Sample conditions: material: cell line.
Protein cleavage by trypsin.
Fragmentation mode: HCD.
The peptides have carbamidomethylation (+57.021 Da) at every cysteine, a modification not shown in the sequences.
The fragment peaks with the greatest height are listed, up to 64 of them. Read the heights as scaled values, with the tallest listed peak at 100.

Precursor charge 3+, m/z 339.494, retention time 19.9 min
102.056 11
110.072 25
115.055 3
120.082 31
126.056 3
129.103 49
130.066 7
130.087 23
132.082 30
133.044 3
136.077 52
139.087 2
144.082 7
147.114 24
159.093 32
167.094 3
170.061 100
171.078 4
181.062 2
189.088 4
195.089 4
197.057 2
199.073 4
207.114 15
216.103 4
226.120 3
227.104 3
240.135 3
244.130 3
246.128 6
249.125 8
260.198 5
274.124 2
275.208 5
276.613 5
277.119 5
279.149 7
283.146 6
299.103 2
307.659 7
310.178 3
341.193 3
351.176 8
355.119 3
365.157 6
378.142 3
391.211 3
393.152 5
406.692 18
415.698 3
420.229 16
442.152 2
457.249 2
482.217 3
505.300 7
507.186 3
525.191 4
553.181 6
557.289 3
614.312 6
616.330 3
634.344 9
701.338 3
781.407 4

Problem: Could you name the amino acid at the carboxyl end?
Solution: Lysine (K)

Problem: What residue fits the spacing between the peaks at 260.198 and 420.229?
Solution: Gap: 160.031 | Match: cysteine (C) with carbamidomethylation | Residue mass: 160.031

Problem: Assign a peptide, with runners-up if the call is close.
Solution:
  WESGHCLK (prob. 99%)

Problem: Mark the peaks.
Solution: Imm-E 102.056 | Imm-H 110.072 | y1-H2O 129.103 | y1-NH3 130.087 | Imm-C(cam) 133.044 | y1 147.114 | Imm-W 159.093 | y2 260.198 | y4^2+ 279.149 | y5^2+ 307.659 | y6^2+ 351.176 | int(GHC) 355.119 | y7-H2O^2+ 406.692 | y7^2+ 415.698 | y3 420.229 | int(SGHC) 442.152 | y4 557.289 | y5 614.312 | y6 701.338

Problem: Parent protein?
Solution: Deoxyribonuclease TATDN1 (TATDN1, Q6P1N9), residues 248 to 255.

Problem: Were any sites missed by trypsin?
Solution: None present.